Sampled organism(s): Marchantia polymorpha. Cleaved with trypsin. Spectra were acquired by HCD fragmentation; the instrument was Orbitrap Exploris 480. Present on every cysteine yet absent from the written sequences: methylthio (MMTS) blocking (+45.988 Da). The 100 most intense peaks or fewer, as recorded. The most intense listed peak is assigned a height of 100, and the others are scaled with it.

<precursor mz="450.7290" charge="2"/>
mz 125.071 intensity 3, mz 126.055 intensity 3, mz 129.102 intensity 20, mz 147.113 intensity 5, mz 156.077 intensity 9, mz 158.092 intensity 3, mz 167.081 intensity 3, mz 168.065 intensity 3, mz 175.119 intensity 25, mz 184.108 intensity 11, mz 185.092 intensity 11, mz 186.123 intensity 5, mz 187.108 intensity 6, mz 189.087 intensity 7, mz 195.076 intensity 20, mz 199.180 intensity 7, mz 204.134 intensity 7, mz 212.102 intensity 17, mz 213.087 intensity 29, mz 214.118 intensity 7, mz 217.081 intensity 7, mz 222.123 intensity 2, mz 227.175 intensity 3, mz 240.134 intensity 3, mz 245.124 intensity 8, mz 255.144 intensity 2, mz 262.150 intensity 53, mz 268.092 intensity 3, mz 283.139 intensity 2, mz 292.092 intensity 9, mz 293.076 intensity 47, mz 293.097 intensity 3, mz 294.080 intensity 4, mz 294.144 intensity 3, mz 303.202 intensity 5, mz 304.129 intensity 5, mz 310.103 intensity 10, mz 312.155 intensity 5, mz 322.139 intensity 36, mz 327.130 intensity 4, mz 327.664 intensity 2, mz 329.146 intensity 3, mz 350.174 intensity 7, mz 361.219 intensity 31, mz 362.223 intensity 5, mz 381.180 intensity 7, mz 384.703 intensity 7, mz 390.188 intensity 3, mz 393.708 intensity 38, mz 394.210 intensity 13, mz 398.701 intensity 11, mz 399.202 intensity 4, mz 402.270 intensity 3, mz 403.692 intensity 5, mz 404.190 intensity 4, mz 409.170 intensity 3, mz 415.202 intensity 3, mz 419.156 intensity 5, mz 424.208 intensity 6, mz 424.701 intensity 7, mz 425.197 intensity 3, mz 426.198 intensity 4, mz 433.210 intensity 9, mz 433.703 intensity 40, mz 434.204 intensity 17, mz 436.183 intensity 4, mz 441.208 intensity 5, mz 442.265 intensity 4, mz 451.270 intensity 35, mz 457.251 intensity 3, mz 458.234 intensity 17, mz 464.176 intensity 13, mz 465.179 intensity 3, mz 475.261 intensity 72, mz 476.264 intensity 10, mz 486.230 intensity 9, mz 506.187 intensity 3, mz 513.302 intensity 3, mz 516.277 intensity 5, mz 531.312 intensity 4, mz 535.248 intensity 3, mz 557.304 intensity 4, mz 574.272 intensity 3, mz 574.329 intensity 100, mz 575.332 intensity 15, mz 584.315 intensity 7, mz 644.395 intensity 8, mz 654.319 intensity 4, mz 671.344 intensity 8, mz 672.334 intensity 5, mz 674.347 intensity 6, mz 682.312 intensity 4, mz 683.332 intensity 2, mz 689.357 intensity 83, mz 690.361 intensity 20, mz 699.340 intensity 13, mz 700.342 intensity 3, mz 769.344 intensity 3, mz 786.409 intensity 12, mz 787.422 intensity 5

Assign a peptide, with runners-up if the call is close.
NPDVNVSR
Chance of being right: 99%

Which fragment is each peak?
y5 574.329, y6 689.357, y4 475.261, y2 262.150, y7++ 393.708, y3 361.219, int. PD 213.087, y1 175.119, y6 13C 690.361, b2-NH3 195.076, y4-NH3 458.234, b2 212.102, y5 13C 575.332, y7++ 13C 394.210, y7 786.409, a2 184.108, int. PD-CO 185.092, b3-NH3 310.103, y4 13C 476.264, y2-NH3 245.124, y6-H2O 671.344, int. VN 214.118, y7-H2O++ 384.703, int. VS 187.108, y6-NH3 672.334, int. VN-CO 186.123, int. PDV 312.155, y3 13C 362.223, y5-NH3 557.304, b3 327.130, b4 426.198, int. DVN 329.146, b4-NH3 409.170, y1-NH3 158.092, y4-H2O 457.251

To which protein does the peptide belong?
Uncharacterized protein (AXG93_3218s1090, A0A176WH35), residues 328 to 335 (not unique: other genes encoding it, 1).

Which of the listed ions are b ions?
b2, b3 and b4.

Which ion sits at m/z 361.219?
Ion y3 is the peak at m/z 361.219: the last 3 residues (VSR), charge 1+.